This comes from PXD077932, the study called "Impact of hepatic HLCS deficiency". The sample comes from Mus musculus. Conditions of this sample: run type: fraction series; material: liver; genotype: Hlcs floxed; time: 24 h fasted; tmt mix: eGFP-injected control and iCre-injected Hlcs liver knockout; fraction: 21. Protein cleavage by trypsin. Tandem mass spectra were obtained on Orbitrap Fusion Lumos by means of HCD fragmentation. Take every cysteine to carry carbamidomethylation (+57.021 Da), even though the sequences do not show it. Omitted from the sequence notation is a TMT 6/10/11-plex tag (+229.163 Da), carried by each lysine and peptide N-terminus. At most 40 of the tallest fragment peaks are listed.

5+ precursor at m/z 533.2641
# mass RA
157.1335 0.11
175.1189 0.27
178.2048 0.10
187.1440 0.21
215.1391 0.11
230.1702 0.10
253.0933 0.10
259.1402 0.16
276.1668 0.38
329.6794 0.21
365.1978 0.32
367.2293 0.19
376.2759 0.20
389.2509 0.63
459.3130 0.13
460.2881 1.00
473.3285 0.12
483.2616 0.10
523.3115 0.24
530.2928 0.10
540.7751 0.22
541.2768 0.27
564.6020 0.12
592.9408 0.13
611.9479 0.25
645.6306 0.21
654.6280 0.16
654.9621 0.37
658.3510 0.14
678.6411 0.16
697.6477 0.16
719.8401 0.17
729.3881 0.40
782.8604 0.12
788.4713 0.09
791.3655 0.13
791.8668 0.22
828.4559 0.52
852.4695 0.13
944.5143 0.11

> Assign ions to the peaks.
m/z 175.1189: y1
m/z 276.1668: y2
m/z 389.2509: y3
m/z 460.2881: y4
m/z 944.5143: y10
m/z 367.2293: b1
m/z 530.2928: b2
m/z 658.3510: b3
m/z 329.6794: b3++
m/z 729.3881: b4
m/z 365.1978: b4++
m/z 828.4559: b5
m/z 483.2616: b6++
m/z 540.7751: b7++
m/z 791.3655: b13++
m/z 654.6280: b17+++
m/z 259.1402: y2-NH3
m/z 782.8604: b13-NH3++
m/z 187.1440: int LT-CO
m/z 215.1391: int LT
m/z 253.0933: int HD
m/z 230.1702: intact tag
m/z 541.2768: b7++ isotope
m/z 791.8668: b13++ isotope

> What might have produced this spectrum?
HYQAVHDAGNDSGHGGEAGLALTR
How sure: high
Lower-ranked matches: none found

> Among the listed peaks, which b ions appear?
b1, b2, b3, b4, b5, b6, b7, b13 and b17.

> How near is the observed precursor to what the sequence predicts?
Computed m/z 533.2642, giving -0.2 ppm error.

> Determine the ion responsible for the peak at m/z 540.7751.
At m/z 540.7751: b7++, corresponding to the first 7 residues (HYQAVHD), charge 2+.